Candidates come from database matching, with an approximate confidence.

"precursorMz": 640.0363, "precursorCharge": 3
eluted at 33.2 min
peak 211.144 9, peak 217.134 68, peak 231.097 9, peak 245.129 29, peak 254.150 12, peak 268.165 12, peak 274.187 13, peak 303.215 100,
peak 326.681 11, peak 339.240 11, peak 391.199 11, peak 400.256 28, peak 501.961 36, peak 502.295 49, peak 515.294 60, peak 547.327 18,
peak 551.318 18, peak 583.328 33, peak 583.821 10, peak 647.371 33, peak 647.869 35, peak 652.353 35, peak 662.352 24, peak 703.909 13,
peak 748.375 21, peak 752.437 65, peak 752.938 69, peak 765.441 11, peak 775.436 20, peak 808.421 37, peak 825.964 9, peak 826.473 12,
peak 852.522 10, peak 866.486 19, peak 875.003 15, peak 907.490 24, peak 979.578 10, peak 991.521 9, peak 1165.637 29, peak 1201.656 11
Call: GLPFPIKGEITIHPDKR
How sure: high, 99%
Elemental formula: C89H144N24O23 | Calculated monoisotopic mass: 1917.0836 Da | Intensity explained: 64% | Cleavages seen: 11 of 16 | Precursor neutral mass: 1917.087 Da | Order not shown by the fragments: G1-P3, G8-E9, P14-D15, K16-R17
Labelled peaks: 303.215 (y2), 515.294 (y4), 652.353 (y5), 326.681 (y5++), 765.441 (y6), 866.486 (y7), 979.578 (y8), 1165.637 (y10), 583.328 (y10++), 647.371 (y11++), 703.909 (y12++), 752.437 (y13++), 825.964 (y14++), 268.165 (b3), 211.144 (internal LP), 217.134 (internal PF-CO), 245.129 (internal PF), 339.240 (internal PIK), 647.869 (y11++ isotope), 752.938 (y13++ isotope), 826.473 (y14++ isotope)

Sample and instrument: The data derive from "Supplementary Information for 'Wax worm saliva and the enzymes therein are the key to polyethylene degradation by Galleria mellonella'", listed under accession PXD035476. Sample organism: Galleria mellonella. Sample details: material: saliva; time: larva; medium: beeswax. The peptides result from digestion with trypsin. Instrument of acquisition: Q Exactive HF.